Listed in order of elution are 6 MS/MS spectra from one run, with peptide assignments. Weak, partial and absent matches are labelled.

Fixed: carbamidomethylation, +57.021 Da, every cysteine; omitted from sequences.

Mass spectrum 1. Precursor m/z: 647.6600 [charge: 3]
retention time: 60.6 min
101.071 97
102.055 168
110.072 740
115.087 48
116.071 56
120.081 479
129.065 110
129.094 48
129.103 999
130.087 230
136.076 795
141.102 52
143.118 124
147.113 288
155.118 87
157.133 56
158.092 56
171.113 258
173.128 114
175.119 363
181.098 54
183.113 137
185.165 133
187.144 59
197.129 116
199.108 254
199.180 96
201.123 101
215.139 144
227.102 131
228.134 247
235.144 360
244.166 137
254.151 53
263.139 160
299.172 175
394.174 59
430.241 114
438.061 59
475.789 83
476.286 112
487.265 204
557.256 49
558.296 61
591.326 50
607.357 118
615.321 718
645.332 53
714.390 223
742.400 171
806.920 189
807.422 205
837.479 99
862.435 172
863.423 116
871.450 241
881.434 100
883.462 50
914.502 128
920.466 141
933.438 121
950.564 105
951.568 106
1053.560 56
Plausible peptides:
1. TPEEAQRVDSLVGAGPASR with an M+1 precursor, probability 0.80
2. TPEEAQ[+0.9840]RVDSLVGAGPASR, probability 0.10
Organism: Homo sapiens | Observed mass: 1939.958 Da (M+1 peak)
Explained peaks (best match): 101.071 immonium Q, 102.055 immonium E, 158.092 y_1-NH3, 171.113 a_2, 175.119 y_1, 181.098 b_2-H2O, 199.108 b_2, 228.134 int. VGA, 430.241 y_4, 487.265 y_5, 557.256 b_10 2+, 558.296 y_6, 615.321 y_7, 714.390 y_8, 742.400 y_15 2+, 806.920 y_16 2+, 807.422 y_16 2+ iso1, 862.435 y_17-H2O 2+, 871.450 y_17 2+, 914.502 y_10

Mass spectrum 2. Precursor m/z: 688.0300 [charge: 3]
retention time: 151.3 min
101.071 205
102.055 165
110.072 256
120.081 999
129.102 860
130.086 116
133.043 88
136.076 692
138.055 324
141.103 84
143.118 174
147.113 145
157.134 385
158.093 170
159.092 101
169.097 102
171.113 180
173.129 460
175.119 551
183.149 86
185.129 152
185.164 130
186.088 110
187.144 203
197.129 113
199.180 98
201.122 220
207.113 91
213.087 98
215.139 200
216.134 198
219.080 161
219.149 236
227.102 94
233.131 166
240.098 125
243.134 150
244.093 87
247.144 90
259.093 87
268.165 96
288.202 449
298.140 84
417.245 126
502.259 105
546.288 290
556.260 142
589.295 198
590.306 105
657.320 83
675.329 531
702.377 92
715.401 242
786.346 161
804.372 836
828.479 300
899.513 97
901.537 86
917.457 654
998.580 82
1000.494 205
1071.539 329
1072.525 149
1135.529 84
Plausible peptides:
1. IGISKSELVAM[+15.9949]LEEEELR, probability 0.99
Molecular formula: C88H152N22O32S | Calculated monoisotopic mass: 2061.0664 Da | Share of listed intensity explained: 35% | Organism: Homo sapiens | Observed mass: 2061.068 Da
Explained peaks: 102.055 immonium E, 143.118 a_2, 158.093 y_1-NH3, 171.113 b_2, 175.119 y_1, 288.202 y_2, 417.245 y_3, 546.288 y_4, 657.320 y_5-H2O, 675.329 y_5, 715.401 b_7, 804.372 y_6, 828.479 b_8, 917.457 y_7, 998.580 b_10, 1000.494 y_8-CH4SO, 1135.529 y_9

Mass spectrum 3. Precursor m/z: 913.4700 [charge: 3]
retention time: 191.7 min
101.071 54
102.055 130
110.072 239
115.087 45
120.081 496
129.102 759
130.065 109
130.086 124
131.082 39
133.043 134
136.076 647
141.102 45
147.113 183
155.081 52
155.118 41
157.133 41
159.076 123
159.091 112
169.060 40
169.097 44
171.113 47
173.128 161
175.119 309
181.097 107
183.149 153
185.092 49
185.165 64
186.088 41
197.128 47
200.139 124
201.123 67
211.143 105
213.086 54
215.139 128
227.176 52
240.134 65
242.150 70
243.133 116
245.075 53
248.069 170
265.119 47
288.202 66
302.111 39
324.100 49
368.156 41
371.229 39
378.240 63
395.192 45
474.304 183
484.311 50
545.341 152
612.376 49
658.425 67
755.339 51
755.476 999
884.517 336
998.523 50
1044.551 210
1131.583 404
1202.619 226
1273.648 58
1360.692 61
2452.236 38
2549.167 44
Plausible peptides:
1. LEKLQLEYCSLSAASCEPLASVLR with an M+1 precursor, probability 0.90
Molecular formula: C118H197N31O39S2 | Calculated monoisotopic mass: 2736.3826 Da | Share of listed intensity explained: 62% | Organism: Homo sapiens | Observed mass: 2737.388 Da (M+1 peak)
Explained peaks: 101.071 immonium Q, 102.055 immonium E, 131.082 int. SA-CO, 133.043 immonium C(cam), 136.076 immonium Y, 159.076 int. SA, 173.128 int. SL-CO, 175.119 y_1, 183.149 int. PL-CO, 201.123 int. SL, 211.143 int. PL, 215.139 a_2, 242.150 int. LQ, 243.133 b_2, 248.069 int. CS, 288.202 y_2, 324.100 int. YC, 371.229 b_3, 378.240 y_7 2+, 474.304 y_4, 484.311 b_4, 545.341 y_5, 612.376 b_5, 658.425 y_6, 755.476 y_7, 884.517 y_8, 1044.551 y_9, 1131.583 y_10, 1202.619 y_11, 1273.648 y_12, 1360.692 y_13

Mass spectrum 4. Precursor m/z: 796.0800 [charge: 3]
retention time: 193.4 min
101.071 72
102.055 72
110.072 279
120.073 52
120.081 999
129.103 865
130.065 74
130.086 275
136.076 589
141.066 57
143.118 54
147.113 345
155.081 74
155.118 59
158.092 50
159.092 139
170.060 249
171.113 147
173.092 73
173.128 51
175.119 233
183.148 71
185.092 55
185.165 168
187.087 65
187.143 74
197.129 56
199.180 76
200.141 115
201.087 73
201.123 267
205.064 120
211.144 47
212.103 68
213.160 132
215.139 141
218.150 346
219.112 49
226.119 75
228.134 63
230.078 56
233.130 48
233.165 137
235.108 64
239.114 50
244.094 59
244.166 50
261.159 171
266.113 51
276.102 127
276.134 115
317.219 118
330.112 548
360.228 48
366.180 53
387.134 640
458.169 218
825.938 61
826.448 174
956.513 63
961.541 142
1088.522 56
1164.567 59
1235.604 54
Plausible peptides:
1. EAM[+15.9949]GAFIVFDVTRPATFEAVAK, probability 0.60
2. something else, probability 0.40
Observed mass: 2385.218 Da
Explained peaks: 102.055 a_1, 120.081 immonium F, 129.103 y_1-H2O, 130.086 y_1-NH3, 143.118 int. AV-CO, 147.113 y_1, 171.113 int. AV, 173.092 a_2, 185.165 int. IV-CO, 200.141 y_2-H2O, 201.087 b_2, 201.123 y_2-NH3, 205.064 int. M[+15.9949]G, 213.160 int. IV, 218.150 y_2, 219.112 int. AF, 233.165 int. FI-CO, 261.159 int. FI, 276.102 int. AM[+15.9949]G, 276.134 int. GAF, 317.219 y_3, 330.112 b_3-H2O, 360.228 int. FIV, 387.134 b_4-H2O, 458.169 b_5-H2O, 825.938 y_15 2+

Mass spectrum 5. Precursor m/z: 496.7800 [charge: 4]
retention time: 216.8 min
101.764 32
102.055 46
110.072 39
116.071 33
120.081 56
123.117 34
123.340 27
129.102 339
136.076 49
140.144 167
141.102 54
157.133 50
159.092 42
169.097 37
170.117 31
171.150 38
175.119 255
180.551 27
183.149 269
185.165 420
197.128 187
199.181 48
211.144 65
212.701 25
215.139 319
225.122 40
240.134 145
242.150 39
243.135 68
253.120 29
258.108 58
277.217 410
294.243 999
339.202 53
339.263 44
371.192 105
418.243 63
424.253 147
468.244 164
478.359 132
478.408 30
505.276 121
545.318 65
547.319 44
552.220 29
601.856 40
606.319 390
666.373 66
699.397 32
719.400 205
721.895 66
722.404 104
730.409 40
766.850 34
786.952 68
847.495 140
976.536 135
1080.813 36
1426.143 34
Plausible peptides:
1. ELAPLQELIEKLTSKDR with an M+1 precursor, probability 0.80
2. ELAPLQ[+0.9840]ELIEKLTSKDR, probability 0.10
Organism: Homo sapiens | Observed mass: 1983.091 Da (M+1 peak)
Explained peaks (best match): 102.055 a_1, 169.097 y_4 3+, 175.119 y_1, 215.139 a_2, 225.122 b_2-H2O, 243.135 b_2, 339.202 int. PLQ, 371.192 int. LQE, 418.243 y_3, 424.253 y_7 2+, 468.244 int. PLQE, 505.276 y_4, 545.318 y_9 2+, 601.856 y_10 2+, 606.319 y_5, 666.373 y_11 2+, 719.400 y_6, 721.895 y_12-NH3 2+, 722.404 y_12-NH3 2+ iso1, 730.409 y_12 2+, 786.952 y_13 2+, 847.495 y_7, 976.536 y_8

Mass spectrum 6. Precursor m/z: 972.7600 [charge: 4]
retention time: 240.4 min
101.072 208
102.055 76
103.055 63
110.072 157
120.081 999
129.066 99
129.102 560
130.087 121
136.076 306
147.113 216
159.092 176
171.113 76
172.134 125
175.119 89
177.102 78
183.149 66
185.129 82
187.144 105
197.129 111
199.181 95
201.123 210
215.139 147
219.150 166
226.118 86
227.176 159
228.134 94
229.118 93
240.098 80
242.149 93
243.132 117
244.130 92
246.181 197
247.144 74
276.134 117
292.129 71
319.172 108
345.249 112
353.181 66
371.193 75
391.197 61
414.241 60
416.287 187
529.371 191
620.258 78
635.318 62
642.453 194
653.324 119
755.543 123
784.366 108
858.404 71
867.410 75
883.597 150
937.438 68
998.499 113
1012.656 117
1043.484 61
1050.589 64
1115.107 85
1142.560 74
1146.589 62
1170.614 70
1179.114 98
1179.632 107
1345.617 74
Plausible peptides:
1. VFDKYMTISGFQIEETIDRETSGNLEQLLLAVVK with an M+1 precursor, probability 0.55
2. VFDKYMTISGFQIEETIDRETSGN[+0.9840]LEQLLLAVVK, probability 0.30
Organism: Homo sapiens | Observed mass: 3887.011 Da (M+1 peak)
Explained peaks (best match): 101.072 immonium Q, 102.055 immonium E, 120.081 immonium F, 129.102 y_1-H2O, 130.087 y_1-NH3, 136.076 immonium Y, 147.113 y_1, 171.113 int. AV, 185.129 int. LA, 187.144 int. TI-CO, 197.129 int. TI-H2O, 199.181 int. LL-CO, 201.123 int. IS, 215.139 int. TI, 219.150 a_2, 227.176 int. LL, 228.134 int. NL, 229.118 int. ID, 242.149 int. QI, 243.132 int. IE, 244.130 int. DK, 246.181 y_2, 247.144 b_2, 276.134 int. FQ, 292.129 int. SGF, 345.249 y_3, 353.181 int. QIE-H2O, 371.193 int. QIE, 391.197 int. FDK, 416.287 y_4, 529.371 y_5, 635.318 b_5-H2O, 642.453 y_6, 653.324 b_5, 755.543 y_7, 784.366 b_6, 867.410 b_7-H2O, 883.597 y_8, 998.499 b_8, 1142.560 b_10, 1170.614 y_21-NH3 2+

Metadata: The analysed material came from Homo sapiens. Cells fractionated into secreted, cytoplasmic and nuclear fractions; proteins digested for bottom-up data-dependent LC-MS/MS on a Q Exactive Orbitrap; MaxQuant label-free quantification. Experimental condition: material: primary fibroblasts; treatment: untreated control; extract: cytoplasmic fraction; method: LC-MS/MS data-dependent, Q Exactive, label-free. Digestion enzyme: trypsin. Fragmentation technique: HCD.